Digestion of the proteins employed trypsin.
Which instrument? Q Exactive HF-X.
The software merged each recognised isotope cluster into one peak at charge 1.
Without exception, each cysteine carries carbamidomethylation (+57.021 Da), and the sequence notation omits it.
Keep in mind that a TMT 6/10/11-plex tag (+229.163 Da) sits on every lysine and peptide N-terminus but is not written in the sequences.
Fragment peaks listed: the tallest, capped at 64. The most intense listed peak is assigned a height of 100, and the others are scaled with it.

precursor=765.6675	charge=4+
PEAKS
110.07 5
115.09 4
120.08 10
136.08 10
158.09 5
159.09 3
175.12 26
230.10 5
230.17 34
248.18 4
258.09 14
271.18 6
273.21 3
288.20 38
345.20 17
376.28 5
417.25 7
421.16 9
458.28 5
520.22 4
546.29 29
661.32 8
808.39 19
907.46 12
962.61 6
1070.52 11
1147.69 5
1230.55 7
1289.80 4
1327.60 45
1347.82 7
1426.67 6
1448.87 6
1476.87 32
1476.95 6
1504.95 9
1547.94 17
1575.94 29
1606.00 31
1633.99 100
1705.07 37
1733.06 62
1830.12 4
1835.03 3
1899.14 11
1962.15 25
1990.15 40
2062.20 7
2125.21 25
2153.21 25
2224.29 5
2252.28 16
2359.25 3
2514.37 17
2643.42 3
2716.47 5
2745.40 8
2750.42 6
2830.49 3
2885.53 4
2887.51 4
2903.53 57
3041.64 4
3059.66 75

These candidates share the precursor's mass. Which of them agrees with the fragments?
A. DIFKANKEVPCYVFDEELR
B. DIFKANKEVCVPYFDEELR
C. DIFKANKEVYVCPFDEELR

It is A, DIFKANKEVPCYVFDEELR. For the b and y ions, the match counts are 25 for A, 19 for B and 19 for C.

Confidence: 99%
Fragment annotation:
- 175.12: y1
- 288.20: y2
- 417.25: y3
- 546.29: y4
- 661.32: y5
- 808.39: y6
- 907.46: y7
- 1070.52: y8
- 1230.55: y9
- 1327.60: y10
- 1426.67: y11
- 345.20: b1
- 458.28: b2
- 962.61: b4
- 1147.69: b6
- 1504.95: b7
- 1633.99: b8
- 1733.06: b9
- 1830.12: b10
- 1990.15: b11
- 2153.21: b12
- 2252.28: b13
- 2514.37: b15
- 2643.42: b16
- 2885.53: b18
- 158.09: y1-NH3
- 271.18: y2-NH3
- 1476.95: a7
- 1606.00: a8
- 1705.07: a9
- 1962.15: a11
- 2125.21: a12
- 2224.29: a13
- 3059.66: precursor
- 230.10: int(PC-CO)
- 258.09: int(PC)
- 421.16: int(PCY)
- 520.22: int(VPCY)
- 120.08: immonium F
- 136.08: immonium Y
- 230.17: whole tag